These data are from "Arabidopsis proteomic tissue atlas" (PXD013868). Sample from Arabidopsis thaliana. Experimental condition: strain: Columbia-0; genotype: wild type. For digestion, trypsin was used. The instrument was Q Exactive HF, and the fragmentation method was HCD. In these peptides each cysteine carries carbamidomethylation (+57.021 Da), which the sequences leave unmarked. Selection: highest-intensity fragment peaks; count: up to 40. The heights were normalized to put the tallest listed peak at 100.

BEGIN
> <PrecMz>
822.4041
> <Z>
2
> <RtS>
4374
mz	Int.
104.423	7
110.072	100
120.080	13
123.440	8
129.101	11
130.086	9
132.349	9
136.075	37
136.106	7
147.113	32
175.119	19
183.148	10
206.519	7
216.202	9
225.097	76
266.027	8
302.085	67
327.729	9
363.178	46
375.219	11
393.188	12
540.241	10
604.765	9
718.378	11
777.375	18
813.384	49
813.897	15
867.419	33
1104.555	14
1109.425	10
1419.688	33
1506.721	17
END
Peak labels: 147.113 is y(1); 375.219 is y(3); 777.375 is y(6); 1104.555 is y(9); 1419.688 is y(12); 1506.721 is y(13); 225.097 is b(2); 540.241 is b(5); 867.419 is b(8); 129.101 is y(1)-H2O; 130.086 is y(1)-NH3; 393.188 is b(4)-H2O; 813.384 is prec-H2O^2; 813.897 is prec-NH3^2; 110.072 is imm H
Possible sequences: {"HSSVEVIDICEIDK": "fairly confident, 90%"}
Monoisotopic mass: 1642.7872 Da | Error: +3.9 ppm | Bond coverage: 6 of 13 | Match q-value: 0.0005 | Order not shown by the fragments: S3-E5, V6-D8, I9-E11, I12-D13